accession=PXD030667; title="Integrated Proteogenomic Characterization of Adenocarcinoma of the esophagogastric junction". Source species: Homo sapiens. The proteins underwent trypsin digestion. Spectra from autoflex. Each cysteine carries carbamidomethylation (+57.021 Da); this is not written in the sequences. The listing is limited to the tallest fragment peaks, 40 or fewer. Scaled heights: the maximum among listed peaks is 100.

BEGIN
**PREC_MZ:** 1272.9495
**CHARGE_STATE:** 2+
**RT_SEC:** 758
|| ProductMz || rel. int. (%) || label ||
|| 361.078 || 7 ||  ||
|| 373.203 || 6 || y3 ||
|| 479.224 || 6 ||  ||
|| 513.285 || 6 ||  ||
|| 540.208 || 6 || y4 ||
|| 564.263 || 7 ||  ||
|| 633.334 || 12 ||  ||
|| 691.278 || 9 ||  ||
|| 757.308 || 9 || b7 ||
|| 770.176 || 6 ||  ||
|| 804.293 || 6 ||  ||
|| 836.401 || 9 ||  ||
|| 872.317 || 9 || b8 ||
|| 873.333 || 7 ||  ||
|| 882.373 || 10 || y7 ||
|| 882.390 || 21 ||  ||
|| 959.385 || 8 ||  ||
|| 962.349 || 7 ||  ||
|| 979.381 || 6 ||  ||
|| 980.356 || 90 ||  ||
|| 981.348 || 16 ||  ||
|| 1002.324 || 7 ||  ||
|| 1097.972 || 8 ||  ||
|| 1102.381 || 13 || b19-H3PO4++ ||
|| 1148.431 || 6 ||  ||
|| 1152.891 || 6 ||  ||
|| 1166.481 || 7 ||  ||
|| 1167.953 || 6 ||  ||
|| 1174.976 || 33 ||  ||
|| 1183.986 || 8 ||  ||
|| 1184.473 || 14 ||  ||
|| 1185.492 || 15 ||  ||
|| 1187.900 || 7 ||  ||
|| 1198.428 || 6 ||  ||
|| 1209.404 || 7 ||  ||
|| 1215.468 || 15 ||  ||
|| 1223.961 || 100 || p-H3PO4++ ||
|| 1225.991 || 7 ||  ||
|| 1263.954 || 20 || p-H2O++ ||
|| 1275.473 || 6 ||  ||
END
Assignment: GPSQEEEDNHS[Phospho]DEEDRAS[Phospho]EPK (prob. 80%) / GPS[Phospho]QEEEDNHSDEEDRAS[Phospho]EPK (prob. 10%)
Same sequence; the site is what is uncertain.
Protein: Zinc finger CCCH domain-containing protein 18 (ZC3H18, Q86VM9) | Residues: 57-77 | Protein's organism: Homo sapiens